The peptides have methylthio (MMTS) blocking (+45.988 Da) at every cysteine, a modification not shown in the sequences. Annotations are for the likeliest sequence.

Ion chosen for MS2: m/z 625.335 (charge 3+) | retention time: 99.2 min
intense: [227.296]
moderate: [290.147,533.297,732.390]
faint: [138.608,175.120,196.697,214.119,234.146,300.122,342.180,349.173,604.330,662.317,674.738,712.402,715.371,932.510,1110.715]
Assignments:
  234.146 y2
  349.173 y3
  533.297 y5
  604.330 y6
  732.390 y7
  932.510 y9
  214.119 b2
  342.180 b3
  712.402 b7
  715.371 y7-NH3
Possible peptides:
1) VNQIGTVTESIQAALDSK [0.99]
Modifications: none; Molecular formula: C79H136N22O30; Intensity explained: 39%; Bonds covered: 9 of 17; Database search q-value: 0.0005; Measured neutral mass: 1872.983 Da; Stretches of unproven order: V1-N2, I4-V7, T8-E9, S10-I11, A14-L15, S17-K18

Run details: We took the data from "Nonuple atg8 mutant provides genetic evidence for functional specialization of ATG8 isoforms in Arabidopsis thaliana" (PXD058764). The sample analysed here came from Arabidopsis thaliana. Sample details: strain: Col-0; material: seedlings, 7-day-old; extract: streptavidin pull-down of biotinylated proteins, on-bead trypsin digest. The proteins had been digested by trypsin. MS2 spectra: HCD, acquired on Orbitrap Exploris 480.